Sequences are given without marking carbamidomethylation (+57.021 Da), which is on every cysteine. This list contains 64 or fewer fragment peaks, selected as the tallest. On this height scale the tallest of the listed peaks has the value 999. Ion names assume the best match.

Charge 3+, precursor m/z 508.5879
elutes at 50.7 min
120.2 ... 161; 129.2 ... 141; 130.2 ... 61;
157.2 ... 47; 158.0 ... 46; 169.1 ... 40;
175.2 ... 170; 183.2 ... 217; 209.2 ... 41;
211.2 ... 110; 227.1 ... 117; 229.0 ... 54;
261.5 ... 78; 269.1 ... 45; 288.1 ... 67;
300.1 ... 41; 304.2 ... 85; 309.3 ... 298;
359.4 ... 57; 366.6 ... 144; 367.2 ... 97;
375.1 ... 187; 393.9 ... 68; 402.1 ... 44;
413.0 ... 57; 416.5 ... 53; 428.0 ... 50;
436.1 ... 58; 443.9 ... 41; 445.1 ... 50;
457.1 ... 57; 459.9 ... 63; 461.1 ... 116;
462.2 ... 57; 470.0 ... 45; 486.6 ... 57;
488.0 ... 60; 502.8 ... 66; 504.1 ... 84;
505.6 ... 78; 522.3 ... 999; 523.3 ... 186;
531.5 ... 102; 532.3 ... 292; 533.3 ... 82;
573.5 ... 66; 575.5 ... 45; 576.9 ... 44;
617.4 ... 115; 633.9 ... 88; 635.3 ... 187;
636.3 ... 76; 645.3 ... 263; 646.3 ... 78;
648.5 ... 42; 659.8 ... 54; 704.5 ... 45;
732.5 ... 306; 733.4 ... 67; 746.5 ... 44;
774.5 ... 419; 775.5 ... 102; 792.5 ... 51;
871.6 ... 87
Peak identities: [(120.2, "imm. F"), (175.2, "y1+"), (227.1, "b2+"), (304.2, "y2+"), (366.6, "y6++"), (375.1, "y3+"), (461.1, "b4-H2O+"), (522.3, "y4+"), (532.3, "b5-H2O+"), (533.3, "b5-H2O+ M+1"), (575.5, "b10++"), (617.4, "y5-H2O+"), (635.3, "y5+"), (636.3, "y5+ M+1"), (645.3, "b6-H2O+"), (646.3, "b6-H2O+ M+1"), (732.5, "y6+"), (733.4, "y6+ M+1"), (774.5, "b7-H2O+"), (775.5, "b7-H2O+ M+1"), (792.5, "b7+")]
Suggested sequence: EPDHAIEPIFAER
Reliability: secure, 99%
Other candidates: none
Modified residues: none; Elemental formula: C68H102N18O22; Calculated monoisotopic mass: 1522.7416 Da; Precursor error: +0.2 ppm; Intensity explained: 56%; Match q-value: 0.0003; Measured neutral mass: 1522.742 Da; Residues whose order the peaks leave open: E1-P2, D3-E7

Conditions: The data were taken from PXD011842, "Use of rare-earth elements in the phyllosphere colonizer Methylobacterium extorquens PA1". Sample species: Methylorubrum extorquens PA1. The sample: strain: PA1; material: bacterial cells. Digest: trypsin. Fragmentation: HCD; instrument: Orbitrap Fusion. The fragment scans are low resolution (about ±0.5 m/z).